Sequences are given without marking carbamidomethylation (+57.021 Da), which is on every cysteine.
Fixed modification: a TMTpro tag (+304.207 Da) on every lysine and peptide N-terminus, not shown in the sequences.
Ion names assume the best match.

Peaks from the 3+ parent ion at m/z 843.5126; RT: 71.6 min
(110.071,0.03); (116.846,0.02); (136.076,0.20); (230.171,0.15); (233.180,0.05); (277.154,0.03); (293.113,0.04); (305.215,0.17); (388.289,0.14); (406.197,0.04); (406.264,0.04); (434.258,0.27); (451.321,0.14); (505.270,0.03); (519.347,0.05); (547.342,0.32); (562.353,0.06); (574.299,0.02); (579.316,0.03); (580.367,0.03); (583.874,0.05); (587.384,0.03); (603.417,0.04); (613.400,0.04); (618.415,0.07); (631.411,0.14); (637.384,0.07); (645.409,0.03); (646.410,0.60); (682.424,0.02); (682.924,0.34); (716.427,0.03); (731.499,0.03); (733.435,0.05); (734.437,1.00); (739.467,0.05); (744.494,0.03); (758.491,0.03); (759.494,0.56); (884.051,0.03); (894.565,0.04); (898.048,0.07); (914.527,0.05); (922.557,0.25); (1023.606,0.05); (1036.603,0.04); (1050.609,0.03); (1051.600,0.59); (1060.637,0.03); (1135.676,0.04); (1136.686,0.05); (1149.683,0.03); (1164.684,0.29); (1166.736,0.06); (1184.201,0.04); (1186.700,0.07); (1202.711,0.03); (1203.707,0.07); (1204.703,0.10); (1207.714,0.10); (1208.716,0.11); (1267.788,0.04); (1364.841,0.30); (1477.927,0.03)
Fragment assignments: y1 +K (451.321); y2 +E (580.367); y3 +G (637.384); y4 +P (734.437); y5 +K (1166.736); y5++ (583.874); y6 +T (1267.788); y7 +P (1364.841); y7++ (682.924); y8 +I (1477.927); y8++ (739.467); b1 +E (434.258); b2 +L (547.342); b3 +V (646.410); b4 +L (759.494); b5 +Y (922.557); b6 +E (1051.600); b7 +I (1164.684); b10++ +PTK (898.048); y2-H2O (562.353); y4-H2O (716.427); a1 (406.264); a2 (519.347); a3 (618.415); a4 (731.499); a5 (894.565); a6 (1023.606); a7 (1136.686); internal LY (277.154); internal YE (293.113); internal LYE (406.197); internal VLYE (505.270); internal KPG (587.384); internal PTK-H2O (613.400); internal PTK (631.411); internal IPTK (744.494); internal PTKPGE (914.527); Y immonium (136.076); whole tag (305.215)
Sequence: ELVLYEIPTKPGEK
Chance of being right: 99%
Formula: C99[13C]21H197N19[15N]6O32; Bond coverage: 13 of 13; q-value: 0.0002; From protein: Valine--tRNA ligase, mitochondrial (VARS2, Q5ST30); Position in protein: 80-93; Stretches of unproven order: none

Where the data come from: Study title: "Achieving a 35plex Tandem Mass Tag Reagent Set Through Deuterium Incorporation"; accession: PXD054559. Biological source: Homo sapiens. Recorded for this sample: material: cells. Proteins were digested with trypsin. Fragmentation was carried out by HCD.